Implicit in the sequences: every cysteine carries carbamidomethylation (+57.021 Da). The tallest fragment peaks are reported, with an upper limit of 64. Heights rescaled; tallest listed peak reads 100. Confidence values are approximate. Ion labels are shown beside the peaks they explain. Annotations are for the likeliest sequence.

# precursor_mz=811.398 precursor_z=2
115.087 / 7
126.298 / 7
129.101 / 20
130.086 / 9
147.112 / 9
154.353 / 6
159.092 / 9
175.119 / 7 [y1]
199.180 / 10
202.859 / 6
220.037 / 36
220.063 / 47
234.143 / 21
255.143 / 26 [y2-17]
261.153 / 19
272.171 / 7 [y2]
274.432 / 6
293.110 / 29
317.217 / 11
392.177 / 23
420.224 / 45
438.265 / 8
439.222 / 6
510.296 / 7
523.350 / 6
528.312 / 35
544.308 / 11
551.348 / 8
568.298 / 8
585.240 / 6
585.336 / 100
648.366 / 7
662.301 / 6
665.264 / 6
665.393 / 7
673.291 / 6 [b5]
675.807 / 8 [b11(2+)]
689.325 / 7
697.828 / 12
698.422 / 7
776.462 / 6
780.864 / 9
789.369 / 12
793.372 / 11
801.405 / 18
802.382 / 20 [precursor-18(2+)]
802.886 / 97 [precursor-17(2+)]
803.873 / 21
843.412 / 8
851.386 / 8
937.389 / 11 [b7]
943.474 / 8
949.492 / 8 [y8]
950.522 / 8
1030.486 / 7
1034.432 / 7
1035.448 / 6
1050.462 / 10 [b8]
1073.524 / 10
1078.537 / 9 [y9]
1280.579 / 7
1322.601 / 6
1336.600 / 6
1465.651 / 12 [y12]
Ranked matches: {"REEEETYITQAPR": "98%"}
Molecular formula: C68H108N20O26; Share of listed intensity explained: 23%; Cleavages seen: 7 of 12; Source protein: Titin (sls, Q9I7U4); Precursor neutral mass: 1620.781 Da; Order not fixed by the main ion series: T6-Y7, T9-A11

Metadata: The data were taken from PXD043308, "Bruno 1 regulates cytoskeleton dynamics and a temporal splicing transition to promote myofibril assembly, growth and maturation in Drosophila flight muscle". The material is from Drosophila melanogaster. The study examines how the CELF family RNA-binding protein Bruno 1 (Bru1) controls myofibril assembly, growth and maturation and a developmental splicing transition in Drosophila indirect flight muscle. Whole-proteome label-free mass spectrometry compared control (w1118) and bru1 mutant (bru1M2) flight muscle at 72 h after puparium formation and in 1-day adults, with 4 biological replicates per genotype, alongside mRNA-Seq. Sample details: material: flight muscle. Protease used: trypsin. Recorded with HCD fragmentation (instrument: Q Exactive HF).